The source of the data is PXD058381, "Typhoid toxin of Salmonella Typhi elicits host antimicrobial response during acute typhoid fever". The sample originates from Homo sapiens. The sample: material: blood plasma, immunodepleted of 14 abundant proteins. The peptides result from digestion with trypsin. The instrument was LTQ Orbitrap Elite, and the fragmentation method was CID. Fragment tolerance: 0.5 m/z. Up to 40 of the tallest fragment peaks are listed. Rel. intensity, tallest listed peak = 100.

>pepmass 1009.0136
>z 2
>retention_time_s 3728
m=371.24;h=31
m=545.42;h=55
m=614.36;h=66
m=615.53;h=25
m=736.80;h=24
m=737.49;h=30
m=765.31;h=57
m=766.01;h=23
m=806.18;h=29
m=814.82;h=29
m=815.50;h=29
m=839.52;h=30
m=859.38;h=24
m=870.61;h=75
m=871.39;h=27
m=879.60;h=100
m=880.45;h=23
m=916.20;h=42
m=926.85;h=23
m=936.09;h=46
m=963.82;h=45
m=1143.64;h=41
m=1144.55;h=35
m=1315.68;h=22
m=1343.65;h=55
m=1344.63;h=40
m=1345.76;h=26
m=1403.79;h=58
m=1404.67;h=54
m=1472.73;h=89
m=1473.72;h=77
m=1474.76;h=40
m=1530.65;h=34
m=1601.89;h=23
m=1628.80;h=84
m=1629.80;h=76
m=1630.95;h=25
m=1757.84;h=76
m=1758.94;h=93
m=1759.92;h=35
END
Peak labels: b16++ 879.60 | b16+ isotope 1758.94 | y14+ 1628.80 | b16+ 1757.84 | b12+ 1343.65 | b17++ 936.09 | y16++ 916.20 | b12+ isotope 1344.63 | y15+ 1759.92 | b4-H2O+ or y3-NH3+ 371.24 | y14++ 814.82 | y14-H2O++ 806.18 | a12+ 1315.68
Candidate peptides:
1. N[Deamidated]AAMLLEFAAM[Oxidation]YSAKQLK: 35%
2. RFGMKPYTSFQELVGEK: 20%
3. NAAMLLEFAAM[Oxidation]YSAKQ[Deamidated]LK: 15%